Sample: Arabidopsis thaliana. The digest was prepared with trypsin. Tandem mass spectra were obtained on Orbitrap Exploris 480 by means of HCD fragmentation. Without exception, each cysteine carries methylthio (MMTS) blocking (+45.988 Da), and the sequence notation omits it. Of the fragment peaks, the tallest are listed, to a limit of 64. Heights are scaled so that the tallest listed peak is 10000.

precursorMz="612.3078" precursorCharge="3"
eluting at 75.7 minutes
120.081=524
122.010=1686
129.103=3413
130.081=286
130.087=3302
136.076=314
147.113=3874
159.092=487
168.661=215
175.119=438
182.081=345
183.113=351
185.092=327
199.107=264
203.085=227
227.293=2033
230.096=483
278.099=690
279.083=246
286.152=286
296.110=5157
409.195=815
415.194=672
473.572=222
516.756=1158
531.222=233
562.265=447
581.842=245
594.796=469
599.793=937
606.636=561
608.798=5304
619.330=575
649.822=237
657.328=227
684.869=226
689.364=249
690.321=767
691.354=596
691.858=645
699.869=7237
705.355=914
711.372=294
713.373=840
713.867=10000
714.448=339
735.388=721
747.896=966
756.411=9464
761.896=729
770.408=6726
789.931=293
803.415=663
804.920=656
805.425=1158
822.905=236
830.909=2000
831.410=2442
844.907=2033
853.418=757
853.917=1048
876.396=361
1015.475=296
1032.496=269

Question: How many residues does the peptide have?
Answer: Number of residues: 14.

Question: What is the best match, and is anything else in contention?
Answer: REEFQWRPSPLLCK (prob. 0.99)

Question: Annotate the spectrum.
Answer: 147.113: y1, 296.110: y2, 409.195: y3, 619.330: y5, 803.415: y7, 286.152: b2, 415.194: b3, 562.265: b4, 690.321: b5, 876.396: b6, 1032.496: b7, 516.756: b7++, 608.798: b9++, 657.328: b10++, 713.867: b11++, 770.408: b12++, 844.907: b13++, 129.103: y1-H2O, 130.087: y1-NH3, 278.099: y2-H2O, 279.083: y2-NH3, 830.909: y13-H2O++, 1015.475: b7-NH3, 599.793: b9-H2O++, 705.355: b11-NH3++, 761.896: b12-NH3++, 606.636: precursor-NH3+++, 185.092: int. PS, 120.081: imm F, 159.092: imm W, 831.410: y13-H2O++ iso1